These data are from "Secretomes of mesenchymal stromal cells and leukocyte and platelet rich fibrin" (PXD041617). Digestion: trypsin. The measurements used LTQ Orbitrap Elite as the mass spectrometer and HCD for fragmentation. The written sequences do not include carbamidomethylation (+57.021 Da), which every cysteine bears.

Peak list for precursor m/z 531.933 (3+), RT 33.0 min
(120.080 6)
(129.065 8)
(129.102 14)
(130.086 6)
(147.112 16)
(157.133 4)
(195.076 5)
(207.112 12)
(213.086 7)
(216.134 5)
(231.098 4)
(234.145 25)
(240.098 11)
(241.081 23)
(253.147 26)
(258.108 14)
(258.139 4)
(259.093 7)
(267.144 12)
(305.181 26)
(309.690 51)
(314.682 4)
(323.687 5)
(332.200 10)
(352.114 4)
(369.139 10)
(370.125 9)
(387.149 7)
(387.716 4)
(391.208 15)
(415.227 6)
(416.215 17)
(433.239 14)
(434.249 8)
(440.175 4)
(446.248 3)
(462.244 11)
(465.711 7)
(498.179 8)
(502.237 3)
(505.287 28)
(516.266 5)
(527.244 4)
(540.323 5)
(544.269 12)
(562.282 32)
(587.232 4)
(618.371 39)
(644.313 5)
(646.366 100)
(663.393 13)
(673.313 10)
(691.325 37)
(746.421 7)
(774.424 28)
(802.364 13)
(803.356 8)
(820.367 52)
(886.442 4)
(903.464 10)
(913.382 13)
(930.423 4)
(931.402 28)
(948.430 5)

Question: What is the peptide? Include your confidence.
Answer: SFRAALQEEEQASK (almost certain)

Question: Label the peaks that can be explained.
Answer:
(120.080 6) [immonium F]
(129.065 8) [?]
(129.102 14) [y1-H2O]
(130.086 6) [y1-NH3]
(147.112 16) [y1]
(157.133 4) [?]
(195.076 5) [?]
(207.112 12) [a2]
(213.086 7) [?]
(216.134 5) [y2-H2O]
(231.098 4) [int EE-CO]
(234.145 25) [y2]
(240.098 11) [int QE-H2O]
(241.081 23) [int EE-H2O]
(253.147 26) [?]
(258.108 14) [int QE]
(258.139 4) [b5-H2O²⁺]
(259.093 7) [int EE]
(267.144 12) [b5²⁺]
(305.181 26) [y3]
(309.690 51) [?]
(314.682 4) [b6-H2O²⁺]
(323.687 5) [b6²⁺]
(332.200 10) [?]
(352.114 4) [?]
(369.139 10) [int QEE-H2O]
(370.125 9) [?]
(387.149 7) [int QEE]
(387.716 4) [b7²⁺]
(391.208 15) [b3]
(415.227 6) [y4-H2O]
(416.215 17) [y4-NH3]
(433.239 14) [y4]
(434.249 8) [a4]
(440.175 4) [?]
(446.248 3) [int FRAA]
(462.244 11) [b4]
(465.711 7) [y8-H2O²⁺]
(498.179 8) [?]
(502.237 3) [?]
(505.287 28) [?]
(516.266 5) [?]
(527.244 4) [?]
(540.323 5) [?]
(544.269 12) [y5-H2O]
(562.282 32) [y5]
(587.232 4) [?]
(618.371 39) [a6]
(644.313 5) [?]
(646.366 100) [b6]
(663.393 13) [?]
(673.313 10) [y6-H2O]
(691.325 37) [y6]
(746.421 7) [?]
(774.424 28) [b7]
(802.364 13) [?]
(803.356 8) [?]
(820.367 52) [y7]
(886.442 4) [b8-NH3]
(903.464 10) [b8]
(913.382 13) [?]
(930.423 4) [?]
(931.402 28) [y8-NH3]
(948.430 5) [y8]

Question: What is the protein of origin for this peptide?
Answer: Kinesin-like protein KIF2A (KIF2A, O00139), residues 683 to 696.

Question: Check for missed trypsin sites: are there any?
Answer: The enzyme failed to cut after R3, giving a count of 1.